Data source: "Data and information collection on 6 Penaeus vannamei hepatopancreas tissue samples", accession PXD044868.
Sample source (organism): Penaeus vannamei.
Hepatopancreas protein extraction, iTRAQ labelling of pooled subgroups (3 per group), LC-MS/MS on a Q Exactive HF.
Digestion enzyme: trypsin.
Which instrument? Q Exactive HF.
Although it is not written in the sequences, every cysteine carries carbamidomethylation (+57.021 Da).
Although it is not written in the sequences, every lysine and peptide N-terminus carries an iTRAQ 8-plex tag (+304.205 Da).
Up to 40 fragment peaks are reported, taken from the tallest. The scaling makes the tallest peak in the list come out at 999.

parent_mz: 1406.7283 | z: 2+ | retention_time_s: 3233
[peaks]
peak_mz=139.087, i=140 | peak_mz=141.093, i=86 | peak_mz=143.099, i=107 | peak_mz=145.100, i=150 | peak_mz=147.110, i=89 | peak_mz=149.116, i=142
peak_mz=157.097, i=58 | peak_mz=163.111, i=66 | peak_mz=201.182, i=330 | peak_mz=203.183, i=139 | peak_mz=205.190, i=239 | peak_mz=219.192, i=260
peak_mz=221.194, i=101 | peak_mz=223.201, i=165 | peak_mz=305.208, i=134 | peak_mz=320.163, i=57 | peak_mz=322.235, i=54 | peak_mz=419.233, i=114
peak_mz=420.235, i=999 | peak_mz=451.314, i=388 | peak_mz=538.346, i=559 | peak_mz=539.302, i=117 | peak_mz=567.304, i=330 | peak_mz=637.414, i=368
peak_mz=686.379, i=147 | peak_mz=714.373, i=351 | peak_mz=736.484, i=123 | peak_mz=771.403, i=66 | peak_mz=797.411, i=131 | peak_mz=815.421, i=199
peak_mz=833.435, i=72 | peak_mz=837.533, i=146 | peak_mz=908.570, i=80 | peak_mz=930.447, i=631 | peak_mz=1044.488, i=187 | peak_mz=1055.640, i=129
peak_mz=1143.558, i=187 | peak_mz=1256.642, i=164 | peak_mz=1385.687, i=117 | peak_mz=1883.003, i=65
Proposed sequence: DFFTN[Deamidated]NVLEQEDFATVVSK (98%)
Molecular formula: C113[13C]14H194N28[15N]2O41
Calculated mass: 2811.4428 Da
Precursor mass error: -0.3 ppm
Intensity explained: 66%
Cleavages seen: 16 of 18
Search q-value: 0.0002
Source protein: Uncharacterized protein (C7M84_016166, A0A3R7QFI6)
Organism: Penaeus vannamei
Order not fixed by the main ion series: Q10-D12
Fragment assignments: {"420.24": "b1+", "930.45": "b5+", "538.35": "y2+", "451.31": "y1+", "637.41": "y3+", "714.37": "b3+", "567.30": "b2+", "815.42": "b4+", "1143.56": "b7+", "1044.49": "b6+", "1256.64": "b8+", "686.38": "a3+", "837.53": "y5+", "797.41": "b4-H2O+", "1055.64": "y7+", "736.48": "y4+", "1385.69": "b9+", "908.57": "y6+", "1883.00": "y14+"}